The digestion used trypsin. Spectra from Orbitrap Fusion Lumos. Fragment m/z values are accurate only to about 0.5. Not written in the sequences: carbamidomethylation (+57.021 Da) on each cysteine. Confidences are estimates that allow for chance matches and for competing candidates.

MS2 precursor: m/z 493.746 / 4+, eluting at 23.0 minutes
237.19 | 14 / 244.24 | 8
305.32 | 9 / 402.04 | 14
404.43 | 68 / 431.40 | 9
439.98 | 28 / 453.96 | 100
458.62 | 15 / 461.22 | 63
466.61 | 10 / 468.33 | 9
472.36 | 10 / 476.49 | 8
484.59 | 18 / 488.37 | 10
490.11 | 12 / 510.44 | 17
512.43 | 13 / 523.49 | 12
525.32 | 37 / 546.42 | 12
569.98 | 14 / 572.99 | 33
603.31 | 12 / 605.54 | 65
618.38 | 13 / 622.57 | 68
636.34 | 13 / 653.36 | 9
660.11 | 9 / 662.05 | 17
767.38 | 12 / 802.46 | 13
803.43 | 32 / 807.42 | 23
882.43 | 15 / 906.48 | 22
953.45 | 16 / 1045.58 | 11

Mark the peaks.
305.32: y3, 468.33: y4, 525.32: y5, 653.36: y6, 767.38: y8, 882.43: y9, 953.45: y10, 636.34: b5, 807.42: b7, 404.43: b7++, 906.48: b8, 453.96: b8++, 510.44: b9++, 603.31: b11++, 618.38: b5-H2O

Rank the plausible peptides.
LRHDNGNVIADGGQGYASK (prob. 99%)

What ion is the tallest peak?
m/z 453.96 is due to b8++, that is, the first 8 residues (LRHDNGNV), charge 2+.

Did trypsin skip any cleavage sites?
Missed cleavages: 1; C-terminal to R2.